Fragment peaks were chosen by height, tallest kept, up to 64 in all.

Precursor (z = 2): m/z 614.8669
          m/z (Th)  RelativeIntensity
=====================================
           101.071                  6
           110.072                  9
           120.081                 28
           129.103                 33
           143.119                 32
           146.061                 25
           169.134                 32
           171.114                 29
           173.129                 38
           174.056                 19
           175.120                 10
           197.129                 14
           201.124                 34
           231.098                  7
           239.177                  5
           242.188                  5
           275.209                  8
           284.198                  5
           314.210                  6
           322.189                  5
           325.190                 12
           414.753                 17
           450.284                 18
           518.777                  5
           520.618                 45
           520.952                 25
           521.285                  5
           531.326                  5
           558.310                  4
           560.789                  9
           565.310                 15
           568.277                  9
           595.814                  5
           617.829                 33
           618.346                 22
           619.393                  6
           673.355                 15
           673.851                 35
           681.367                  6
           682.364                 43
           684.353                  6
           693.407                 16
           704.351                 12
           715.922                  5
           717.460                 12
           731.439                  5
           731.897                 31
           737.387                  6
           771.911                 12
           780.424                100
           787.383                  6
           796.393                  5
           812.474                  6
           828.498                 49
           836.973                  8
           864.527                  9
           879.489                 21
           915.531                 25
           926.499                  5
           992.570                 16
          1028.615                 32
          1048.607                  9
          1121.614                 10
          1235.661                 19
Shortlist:
1. TVLSPSLSGVLR 99%
Elemental formula: C54H97N15O17
Monoisotopic mass: 1227.7187 Da
Matched intensity: 20%
Backbone bonds with an ion: 6 of 11
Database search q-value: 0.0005
Protein: Efflux transporter, RND family, MFP subunit (DEACI_0234, A0A8S0W1N3)
Protein's organism: Acididesulfobacillus acetoxydans
Observed mass: 1227.719 Da
Order not shown by the fragments: T1-V2, S6-L7, S8-L11
Peak assignments: y1 175.12; y5 531.33; y7 731.44; y8 828.50; y8^2+ 414.75; y9 915.53; y10 1028.62; b2 201.12; b3 314.21; a2 173.13

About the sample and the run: The sample was taken from Acididesulfobacillus acetoxydans. Experimental condition: strain: DSM 29876; material: cells; medium: anoxic basal medium with glycerol and yeast extract; time: mid-exponential phase; treatment: sulfate as electron acceptor (20 mM sulfate). Proteolysis was carried out with trypsin. Peptides were fragmented with HCD and the spectra were recorded on Orbitrap Exploris 480.